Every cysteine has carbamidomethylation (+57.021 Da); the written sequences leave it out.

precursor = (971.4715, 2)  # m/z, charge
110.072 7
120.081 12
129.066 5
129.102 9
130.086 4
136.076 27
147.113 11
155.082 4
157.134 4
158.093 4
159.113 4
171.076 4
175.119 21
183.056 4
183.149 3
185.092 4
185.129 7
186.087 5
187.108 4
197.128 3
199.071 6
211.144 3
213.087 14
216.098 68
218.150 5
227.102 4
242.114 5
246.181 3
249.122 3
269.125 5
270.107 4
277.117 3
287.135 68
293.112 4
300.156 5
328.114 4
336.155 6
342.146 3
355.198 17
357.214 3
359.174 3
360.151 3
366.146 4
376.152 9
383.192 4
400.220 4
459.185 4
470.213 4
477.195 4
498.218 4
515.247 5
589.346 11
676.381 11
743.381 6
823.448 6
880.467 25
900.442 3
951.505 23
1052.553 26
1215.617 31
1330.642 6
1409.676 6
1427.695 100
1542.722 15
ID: TNALDPDYTAGFSPFAVR
Posterior probability: 0.99
Alternative assignments: none
PTMs: none
Molecular formula: C88H128N22O28
Calculated monoisotopic mass: 1940.9268 Da
Precursor error: +0.8 ppm
Share of listed intensity explained: 80%
Cleavages seen: 13 of 17
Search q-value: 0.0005
Source protein: RNA-binding protein NOB1 (LOC118274296, A0A2H1VJX2)
Position in protein: 378-395
Organism: Spodoptera frugiperda
Precursor neutral mass: 1940.928 Da
Residues the ladder does not order: T1-N2, P14-V17
Matched peaks: 175.119: y1; 589.346: y5; 676.381: y6; 823.448: y7; 880.467: y8; 951.505: y9; 1052.553: y10; 1215.617: y11; 1330.642: y12; 1427.695: y13; 1542.722: y14; 216.098: b2; 287.135: b3; 400.220: b4; 515.247: b5; 158.093: y1-NH3; 1409.676: y13-H2O; 199.071: b2-NH3; 269.125: b3-H2O; 270.107: b3-NH3; 383.192: b4-NH3; 498.218: b5-NH3; 129.066: internal-AG; 157.134: internal-AL-CO; 185.092: internal-SP; 185.129: internal-AL; 186.087: internal-NA; 213.087: internal-DP; 300.156: internal-ALD; 328.114: internal-DPD; 336.155: internal-YTA; 376.152: internal-PDY; 477.195: internal-PDYT; 120.081: F immonium; 136.076: Y immonium

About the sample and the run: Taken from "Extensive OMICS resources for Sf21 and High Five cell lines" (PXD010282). Species listed for the study: Spodoptera frugiperda and Trichoplusia ni. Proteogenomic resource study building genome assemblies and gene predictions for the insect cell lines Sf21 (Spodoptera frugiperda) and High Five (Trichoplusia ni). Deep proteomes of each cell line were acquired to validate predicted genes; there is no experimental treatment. Experimental condition: strain: Sf21; material: cells; extract: tryptic peptides, high pH reversed-phase prefractionated; method: MaxQuant Andromeda peak list, HCD FTMS. Peptides were produced with trypsin as the protease. Peaks come from MaxQuant's processed lists, in which most multiply charged fragments are given as 1+.